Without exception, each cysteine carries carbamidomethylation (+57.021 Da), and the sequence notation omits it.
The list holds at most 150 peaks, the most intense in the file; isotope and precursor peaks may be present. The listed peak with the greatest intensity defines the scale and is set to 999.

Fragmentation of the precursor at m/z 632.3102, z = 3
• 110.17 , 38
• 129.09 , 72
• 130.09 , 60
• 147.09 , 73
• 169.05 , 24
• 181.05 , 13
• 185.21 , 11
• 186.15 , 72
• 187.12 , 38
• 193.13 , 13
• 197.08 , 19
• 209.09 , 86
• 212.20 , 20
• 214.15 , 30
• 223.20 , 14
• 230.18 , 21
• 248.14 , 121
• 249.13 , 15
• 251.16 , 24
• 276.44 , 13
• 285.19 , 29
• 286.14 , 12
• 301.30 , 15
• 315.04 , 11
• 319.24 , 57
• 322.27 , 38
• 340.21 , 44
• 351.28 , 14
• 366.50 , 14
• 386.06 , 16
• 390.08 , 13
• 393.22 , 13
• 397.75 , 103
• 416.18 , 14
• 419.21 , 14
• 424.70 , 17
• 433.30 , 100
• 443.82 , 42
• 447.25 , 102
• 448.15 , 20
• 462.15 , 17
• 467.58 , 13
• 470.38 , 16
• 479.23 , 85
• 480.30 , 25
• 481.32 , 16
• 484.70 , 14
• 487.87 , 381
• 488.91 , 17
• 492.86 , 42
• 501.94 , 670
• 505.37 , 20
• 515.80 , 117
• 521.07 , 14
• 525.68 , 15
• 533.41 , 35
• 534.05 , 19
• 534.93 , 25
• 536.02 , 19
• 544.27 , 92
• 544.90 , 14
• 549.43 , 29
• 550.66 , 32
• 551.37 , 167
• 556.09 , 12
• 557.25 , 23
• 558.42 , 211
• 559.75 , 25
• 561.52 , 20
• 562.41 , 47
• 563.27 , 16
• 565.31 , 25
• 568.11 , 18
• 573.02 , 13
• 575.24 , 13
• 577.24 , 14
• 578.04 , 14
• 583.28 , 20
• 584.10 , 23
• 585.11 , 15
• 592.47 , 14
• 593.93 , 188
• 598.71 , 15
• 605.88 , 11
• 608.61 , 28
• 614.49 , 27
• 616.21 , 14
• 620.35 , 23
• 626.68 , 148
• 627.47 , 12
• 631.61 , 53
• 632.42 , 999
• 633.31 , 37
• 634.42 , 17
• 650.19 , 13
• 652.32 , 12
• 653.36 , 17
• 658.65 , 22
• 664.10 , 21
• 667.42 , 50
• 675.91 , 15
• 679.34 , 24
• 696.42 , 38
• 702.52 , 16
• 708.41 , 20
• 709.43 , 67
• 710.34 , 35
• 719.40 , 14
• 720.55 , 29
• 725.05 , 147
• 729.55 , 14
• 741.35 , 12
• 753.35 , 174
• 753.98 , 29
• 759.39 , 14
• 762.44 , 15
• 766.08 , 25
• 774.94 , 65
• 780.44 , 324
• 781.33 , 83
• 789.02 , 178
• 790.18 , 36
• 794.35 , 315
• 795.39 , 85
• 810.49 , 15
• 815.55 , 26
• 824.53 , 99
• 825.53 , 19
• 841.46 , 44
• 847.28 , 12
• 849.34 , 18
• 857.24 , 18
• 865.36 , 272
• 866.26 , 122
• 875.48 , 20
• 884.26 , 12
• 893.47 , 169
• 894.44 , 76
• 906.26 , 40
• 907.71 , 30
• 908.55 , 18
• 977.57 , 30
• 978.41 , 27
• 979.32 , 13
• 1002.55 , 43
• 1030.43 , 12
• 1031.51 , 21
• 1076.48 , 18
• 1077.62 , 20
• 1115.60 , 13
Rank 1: unassigned
Measured neutral mass: 1893.909 Da

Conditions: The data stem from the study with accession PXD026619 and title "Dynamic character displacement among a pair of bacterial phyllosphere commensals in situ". The study's record names Rhizobium sp. Leaf68 and Sphingomonas sp. Leaf257. Enzyme used for proteolysis: trypsin. Recorded with HCD fragmentation (instrument: Orbitrap Fusion). Fragments were measured at unit resolution, so match them within 0.5 m/z.